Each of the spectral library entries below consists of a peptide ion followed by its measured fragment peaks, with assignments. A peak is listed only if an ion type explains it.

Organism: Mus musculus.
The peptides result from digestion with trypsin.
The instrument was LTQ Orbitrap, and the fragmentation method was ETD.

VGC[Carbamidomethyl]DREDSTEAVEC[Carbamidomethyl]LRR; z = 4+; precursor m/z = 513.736
159.100 82 z1
334.154 43 c3
444.235 43 z7^2
449.181 68 c4
508.756 46 z8^2
559.281 30 z9^2
602.797 19 z10^2
605.283 35 c5
646.284 18 z16^3
660.310 52 z11^2
724.832 56 z12^2
734.325 51 c6
802.882 100 z13^2
860.396 45 z14^2
888.471 15 z7+H
936.383 19 c8
947.923 87 c16^2
1037.431 37 c9
1166.474 41 c10
1320.616 15 z11+H
1605.767 16 z13+H
Est. probability: 99%